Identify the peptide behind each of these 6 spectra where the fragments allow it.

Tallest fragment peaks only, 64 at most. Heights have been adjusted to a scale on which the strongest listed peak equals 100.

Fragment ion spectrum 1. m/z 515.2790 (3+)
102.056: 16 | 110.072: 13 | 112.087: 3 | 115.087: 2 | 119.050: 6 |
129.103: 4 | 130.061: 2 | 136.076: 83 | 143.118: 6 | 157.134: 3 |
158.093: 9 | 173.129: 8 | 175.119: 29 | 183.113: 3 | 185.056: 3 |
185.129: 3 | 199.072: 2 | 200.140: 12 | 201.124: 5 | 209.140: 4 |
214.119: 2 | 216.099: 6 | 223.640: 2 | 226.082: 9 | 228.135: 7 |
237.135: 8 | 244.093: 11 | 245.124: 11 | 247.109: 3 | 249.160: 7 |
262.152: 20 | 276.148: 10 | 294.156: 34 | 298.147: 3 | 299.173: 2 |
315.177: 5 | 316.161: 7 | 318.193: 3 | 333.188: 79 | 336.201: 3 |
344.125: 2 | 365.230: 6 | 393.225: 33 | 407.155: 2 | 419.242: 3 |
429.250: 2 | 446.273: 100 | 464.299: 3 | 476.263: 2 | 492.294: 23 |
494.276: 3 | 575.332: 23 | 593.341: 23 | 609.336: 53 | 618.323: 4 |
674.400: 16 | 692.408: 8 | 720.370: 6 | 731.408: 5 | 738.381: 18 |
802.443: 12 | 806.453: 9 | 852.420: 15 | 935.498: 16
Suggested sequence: GVHVVTVNEYLASR
Certainty: high
Close rivals: none in contention
Elemental formula: C68H110N20O21 | Protein's organism: Bacillus subtilis | Precursor neutral mass: 1542.815 Da | Order taken from the database: G1-H3
Fragment ions:
102.056: 16 "Imm-E" | 110.072: 13 "Imm-H" | 112.087: 3 "Imm-R-NH3" | 115.087: 2 "unassigned" | 119.050: 6 "unassigned" |
129.103: 4 "a2" | 130.061: 2 "unassigned" | 136.076: 83 "Imm-Y" | 143.118: 6 "unassigned" | 157.134: 3 "internal LA-CO" |
158.093: 9 "y1-NH3" | 173.129: 8 "internal VT-CO" | 175.119: 29 "y1" | 183.113: 3 "internal VT-H2O" | 185.056: 3 "unassigned" |
185.129: 3 "internal LA" | 199.072: 2 "unassigned" | 200.140: 12 "unassigned" | 201.124: 5 "internal VT" | 209.140: 4 "internal VH-CO" |
214.119: 2 "internal VN" | 216.099: 6 "internal NE-CO" | 223.640: 2 "y4++" | 226.082: 9 "internal NE-H2O" | 228.135: 7 "unassigned" |
237.135: 8 "internal VH" | 244.093: 11 "internal NE" | 245.124: 11 "y2-NH3" | 247.109: 3 "unassigned" | 249.160: 7 "unassigned" |
262.152: 20 "y2" | 276.148: 10 "b3-H2O" | 294.156: 34 "b3" | 298.147: 3 "unassigned" | 299.173: 2 "unassigned" |
315.177: 5 "y3-H2O" | 316.161: 7 "y3-NH3" | 318.193: 3 "unassigned" | 333.188: 79 "y3" | 336.201: 3 "internal VHV" |
344.125: 2 "unassigned" | 365.230: 6 "a4" | 393.225: 33 "b4" | 407.155: 2 "internal NEY" | 419.242: 3 "unassigned" |
429.250: 2 "y4-NH3" | 446.273: 100 "y4" | 464.299: 3 "a5" | 476.263: 2 "unassigned" | 492.294: 23 "b5" |
494.276: 3 "unassigned" | 575.332: 23 "b6-H2O" | 593.341: 23 "b6" | 609.336: 53 "y5" | 618.323: 4 "unassigned" |
674.400: 16 "b7-H2O" | 692.408: 8 "b7" | 720.370: 6 "y6-H2O" | 731.408: 5 "unassigned" | 738.381: 18 "y6" |
802.443: 12 "unassigned" | 806.453: 9 "b8" | 852.420: 15 "y7" | 935.498: 16 "b9"

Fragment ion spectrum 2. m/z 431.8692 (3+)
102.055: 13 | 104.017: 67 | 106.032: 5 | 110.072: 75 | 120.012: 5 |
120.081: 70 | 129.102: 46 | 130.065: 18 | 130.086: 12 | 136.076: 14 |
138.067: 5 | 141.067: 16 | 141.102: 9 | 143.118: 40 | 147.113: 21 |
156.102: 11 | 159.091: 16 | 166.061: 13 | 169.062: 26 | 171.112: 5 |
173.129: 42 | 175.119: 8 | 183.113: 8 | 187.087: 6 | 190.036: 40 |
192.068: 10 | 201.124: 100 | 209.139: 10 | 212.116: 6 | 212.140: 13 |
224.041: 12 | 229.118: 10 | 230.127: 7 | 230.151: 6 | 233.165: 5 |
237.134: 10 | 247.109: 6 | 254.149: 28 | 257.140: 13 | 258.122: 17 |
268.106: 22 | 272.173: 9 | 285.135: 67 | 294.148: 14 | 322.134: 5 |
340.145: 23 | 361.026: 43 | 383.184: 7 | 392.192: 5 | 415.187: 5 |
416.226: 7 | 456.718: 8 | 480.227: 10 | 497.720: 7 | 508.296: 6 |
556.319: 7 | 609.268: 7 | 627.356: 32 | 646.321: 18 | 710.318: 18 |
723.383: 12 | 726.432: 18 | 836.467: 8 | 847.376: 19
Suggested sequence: EGIFHTEWM[+15.9949]K
Certainty: high
Close rivals: none in contention
Elemental formula: C59H84N14O17S | Protein's organism: Bacillus subtilis | Precursor neutral mass: 1292.586 Da | Order taken from the database: E1-F4
Fragment ions:
102.055: 13 "a1" | 104.017: 67 "unassigned" | 106.032: 5 "unassigned" | 110.072: 75 "Imm-H" | 120.012: 5 "unassigned" |
120.081: 70 "Imm-F" | 129.102: 46 "y1-H2O" | 130.065: 18 "unassigned" | 130.086: 12 "y1-NH3" | 136.076: 14 "unassigned" |
138.067: 5 "unassigned" | 141.067: 16 "unassigned" | 141.102: 9 "unassigned" | 143.118: 40 "unassigned" | 147.113: 21 "y1" |
156.102: 11 "unassigned" | 159.091: 16 "Imm-W" | 166.061: 13 "unassigned" | 169.062: 26 "b2-H2O" | 171.112: 5 "unassigned" |
173.129: 42 "unassigned" | 175.119: 8 "unassigned" | 183.113: 8 "unassigned" | 187.087: 6 "unassigned" | 190.036: 40 "unassigned" |
192.068: 10 "unassigned" | 201.124: 100 "unassigned" | 209.139: 10 "unassigned" | 212.116: 6 "unassigned" | 212.140: 13 "unassigned" |
224.041: 12 "unassigned" | 229.118: 10 "unassigned" | 230.127: 7 "unassigned" | 230.151: 6 "y2-CH4SO" | 233.165: 5 "unassigned" |
237.134: 10 "unassigned" | 247.109: 6 "unassigned" | 254.149: 28 "unassigned" | 257.140: 13 "unassigned" | 258.122: 17 "unassigned" |
268.106: 22 "unassigned" | 272.173: 9 "unassigned" | 285.135: 67 "unassigned" | 294.148: 14 "y2" | 322.134: 5 "unassigned" |
340.145: 23 "unassigned" | 361.026: 43 "unassigned" | 383.184: 7 "unassigned" | 392.192: 5 "unassigned" | 415.187: 5 "y6-H2O++" |
416.226: 7 "y3-CH4SO" | 456.718: 8 "unassigned" | 480.227: 10 "y3" | 497.720: 7 "unassigned" | 508.296: 6 "unassigned" |
556.319: 7 "unassigned" | 609.268: 7 "y4" | 627.356: 32 "unassigned" | 646.321: 18 "y5-CH4SO" | 710.318: 18 "y5" |
723.383: 12 "unassigned" | 726.432: 18 "unassigned" | 836.467: 8 "unassigned" | 847.376: 19 "y6"

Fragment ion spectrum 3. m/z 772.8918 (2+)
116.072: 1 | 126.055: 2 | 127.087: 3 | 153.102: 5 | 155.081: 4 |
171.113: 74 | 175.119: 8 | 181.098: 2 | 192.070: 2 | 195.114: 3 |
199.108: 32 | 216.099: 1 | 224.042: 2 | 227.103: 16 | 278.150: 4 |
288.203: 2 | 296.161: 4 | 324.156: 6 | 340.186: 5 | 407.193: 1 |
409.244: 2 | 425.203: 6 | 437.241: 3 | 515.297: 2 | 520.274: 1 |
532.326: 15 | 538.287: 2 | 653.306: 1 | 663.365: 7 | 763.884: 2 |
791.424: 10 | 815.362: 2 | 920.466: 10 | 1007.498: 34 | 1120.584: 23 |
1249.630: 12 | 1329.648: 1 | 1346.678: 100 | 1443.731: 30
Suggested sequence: TPPELSEQMPFIR
Certainty: high
Close rivals: none in contention
Elemental formula: C69H109N17O21S | Protein's organism: Bacillus subtilis | Precursor neutral mass: 1543.769 Da | Order taken from the database: P10-F11
Fragment ions:
116.072: 1 "unassigned" | 126.055: 2 "unassigned" | 127.087: 3 "unassigned" | 153.102: 5 "unassigned" | 155.081: 4 "unassigned" |
171.113: 74 "a2" | 175.119: 8 "y1" | 181.098: 2 "b2-H2O" | 192.070: 2 "unassigned" | 195.114: 3 "internal PP" |
199.108: 32 "b2" | 216.099: 1 "unassigned" | 224.042: 2 "unassigned" | 227.103: 16 "internal PE" | 278.150: 4 "b3-H2O" |
288.203: 2 "y2" | 296.161: 4 "b3" | 324.156: 6 "internal PPE" | 340.186: 5 "internal PEL" | 407.193: 1 "b4-H2O" |
409.244: 2 "unassigned" | 425.203: 6 "b4" | 437.241: 3 "internal PPEL" | 515.297: 2 "y4-NH3" | 520.274: 1 "b5-H2O" |
532.326: 15 "y4" | 538.287: 2 "b5" | 653.306: 1 "unassigned" | 663.365: 7 "y5" | 763.884: 2 "prec-H2O++" |
791.424: 10 "y6" | 815.362: 2 "unassigned" | 920.466: 10 "y7" | 1007.498: 34 "y8" | 1120.584: 23 "y9" |
1249.630: 12 "y10" | 1329.648: 1 "y11-NH3" | 1346.678: 100 "y11" | 1443.731: 30 "y12"

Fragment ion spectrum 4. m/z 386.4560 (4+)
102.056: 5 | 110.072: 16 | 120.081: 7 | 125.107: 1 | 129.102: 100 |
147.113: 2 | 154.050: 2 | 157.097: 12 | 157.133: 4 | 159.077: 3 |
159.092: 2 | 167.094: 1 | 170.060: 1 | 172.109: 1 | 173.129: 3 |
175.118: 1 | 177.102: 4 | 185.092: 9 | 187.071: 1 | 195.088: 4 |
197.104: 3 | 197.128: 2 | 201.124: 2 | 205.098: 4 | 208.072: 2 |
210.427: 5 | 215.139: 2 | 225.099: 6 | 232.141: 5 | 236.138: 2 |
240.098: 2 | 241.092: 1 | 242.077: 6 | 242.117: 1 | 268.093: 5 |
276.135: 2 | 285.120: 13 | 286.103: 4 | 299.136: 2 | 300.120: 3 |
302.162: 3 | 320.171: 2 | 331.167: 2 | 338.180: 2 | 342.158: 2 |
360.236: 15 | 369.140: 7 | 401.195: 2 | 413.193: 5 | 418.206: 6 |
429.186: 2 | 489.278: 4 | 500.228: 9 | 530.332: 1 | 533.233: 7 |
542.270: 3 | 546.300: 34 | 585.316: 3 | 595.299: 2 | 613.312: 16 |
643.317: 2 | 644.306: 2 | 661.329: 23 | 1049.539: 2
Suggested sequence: GVLSHGFALDGEGRK
Certainty: high
Close rivals: none in contention
Elemental formula: C67H107N21O21 | Protein's organism: Bacillus subtilis | Precursor neutral mass: 1541.795 Da | Order taken from the database: G1-V2, L3-H5, G6-L9, G13-R14
Fragment ions:
102.056: 5 "Imm-E" | 110.072: 16 "Imm-H" | 120.081: 7 "Imm-F" | 125.107: 1 "unassigned" | 129.102: 100 "a2" |
147.113: 2 "y1" | 154.050: 2 "unassigned" | 157.097: 12 "b2" | 157.133: 4 "unassigned" | 159.077: 3 "internal GE-CO" |
159.092: 2 "unassigned" | 167.094: 1 "internal HG-CO" | 170.060: 1 "unassigned" | 172.109: 1 "y3-NH3++" | 173.129: 3 "internal LS-CO" |
175.118: 1 "unassigned" | 177.102: 4 "internal GF-CO" | 185.092: 9 "unassigned" | 187.071: 1 "internal GE" | 195.088: 4 "internal HG" |
197.104: 3 "internal SH-CO" | 197.128: 2 "unassigned" | 201.124: 2 "internal LS" | 205.098: 4 "internal GF" | 208.072: 2 "unassigned" |
210.427: 5 "unassigned" | 215.139: 2 "unassigned" | 225.099: 6 "internal SH" | 232.141: 5 "unassigned" | 236.138: 2 "y4-H2O++" |
240.098: 2 "unassigned" | 241.092: 1 "unassigned" | 242.077: 6 "unassigned" | 242.117: 1 "unassigned" | 268.093: 5 "unassigned" |
276.135: 2 "internal GFA" | 285.120: 13 "unassigned" | 286.103: 4 "unassigned" | 299.136: 2 "unassigned" | 300.120: 3 "unassigned" |
302.162: 3 "unassigned" | 320.171: 2 "internal LSH-H2O" | 331.167: 2 "y6++" | 338.180: 2 "internal LSH" | 342.158: 2 "internal HGF" |
360.236: 15 "y3" | 369.140: 7 "unassigned" | 401.195: 2 "unassigned" | 413.193: 5 "internal HGFA" | 418.206: 6 "unassigned" |
429.186: 2 "internal SHGF" | 489.278: 4 "y4" | 500.228: 9 "unassigned" | 530.332: 1 "unassigned" | 533.233: 7 "unassigned" |
542.270: 3 "unassigned" | 546.300: 34 "y5" | 585.316: 3 "unassigned" | 595.299: 2 "unassigned" | 613.312: 16 "unassigned" |
643.317: 2 "y6-H2O" | 644.306: 2 "y6-NH3" | 661.329: 23 "y6" | 1049.539: 2 "y10"

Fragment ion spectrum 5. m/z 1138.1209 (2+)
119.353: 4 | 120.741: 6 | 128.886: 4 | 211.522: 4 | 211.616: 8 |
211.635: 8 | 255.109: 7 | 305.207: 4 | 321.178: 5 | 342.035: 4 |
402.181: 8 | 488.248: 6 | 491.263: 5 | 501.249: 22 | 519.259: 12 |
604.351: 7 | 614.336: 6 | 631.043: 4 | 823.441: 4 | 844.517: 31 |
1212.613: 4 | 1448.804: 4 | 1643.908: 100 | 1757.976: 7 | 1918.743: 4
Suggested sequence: GGGTFVLPVFQQAEPLSLLSSK
Certainty: low
Close rivals: none in contention
Precursor neutral mass: 2274.227 Da
Fragment ions:
119.353: 4 "unassigned" | 120.741: 6 "unassigned" | 128.886: 4 "unassigned" | 211.522: 4 "unassigned" | 211.616: 8 "unassigned" |
211.635: 8 "unassigned" | 255.109: 7 "b4-H2O" | 305.207: 4 "unassigned" | 321.178: 5 "y3" | 342.035: 4 "unassigned" |
402.181: 8 "b5-H2O" | 488.248: 6 "unassigned" | 491.263: 5 "a6" | 501.249: 22 "b6-H2O" | 519.259: 12 "b6" |
604.351: 7 "unassigned" | 614.336: 6 "b7-H2O" | 631.043: 4 "unassigned" | 823.441: 4 "unassigned" | 844.517: 31 "y8" |
1212.613: 4 "unassigned" | 1448.804: 4 "unassigned" | 1643.908: 100 "y15" | 1757.976: 7 "unassigned" | 1918.743: 4 "unassigned"

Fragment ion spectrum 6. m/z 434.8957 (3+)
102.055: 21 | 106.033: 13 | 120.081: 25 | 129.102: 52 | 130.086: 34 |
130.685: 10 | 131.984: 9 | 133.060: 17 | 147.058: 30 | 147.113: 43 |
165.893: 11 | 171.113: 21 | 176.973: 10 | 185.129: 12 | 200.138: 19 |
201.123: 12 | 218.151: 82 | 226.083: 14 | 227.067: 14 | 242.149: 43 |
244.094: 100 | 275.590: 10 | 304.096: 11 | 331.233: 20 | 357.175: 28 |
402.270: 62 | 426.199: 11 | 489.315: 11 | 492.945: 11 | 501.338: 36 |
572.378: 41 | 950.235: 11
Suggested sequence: DQIC[+71.0371]EAAVALAK
Certainty: fairly high
Close rivals: none in contention
Protein's organism: Bacillus subtilis | Precursor neutral mass: 1301.665 Da
Fragment ions:
102.055: 21 "Imm-E" | 106.033: 13 "unassigned" | 120.081: 25 "unassigned" | 129.102: 52 "y1-H2O" | 130.086: 34 "y1-NH3" |
130.685: 10 "unassigned" | 131.984: 9 "unassigned" | 133.060: 17 "unassigned" | 147.058: 30 "unassigned" | 147.113: 43 "y1" |
165.893: 11 "unassigned" | 171.113: 21 "internal AV" | 176.973: 10 "unassigned" | 185.129: 12 "internal AL" | 200.138: 19 "y2-H2O" |
201.123: 12 "y2-NH3" | 218.151: 82 "y2" | 226.083: 14 "b2-H2O" | 227.067: 14 "b2-NH3" | 242.149: 43 "internal QI" |
244.094: 100 "b2" | 275.590: 10 "unassigned" | 304.096: 11 "internal C[+71.0371]E" | 331.233: 20 "y3" | 357.175: 28 "b3" |
402.270: 62 "y4" | 426.199: 11 "unassigned" | 489.315: 11 "unassigned" | 492.945: 11 "unassigned" | 501.338: 36 "y5" |
572.378: 41 "y6" | 950.235: 11 "unassigned"

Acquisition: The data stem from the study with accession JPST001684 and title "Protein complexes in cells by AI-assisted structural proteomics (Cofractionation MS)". organism=Bacillus subtilis subsp. subtilis str. 168. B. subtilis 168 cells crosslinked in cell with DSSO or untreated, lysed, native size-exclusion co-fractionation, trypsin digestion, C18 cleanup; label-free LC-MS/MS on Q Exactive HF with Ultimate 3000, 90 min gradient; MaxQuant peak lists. The digestion used trypsin.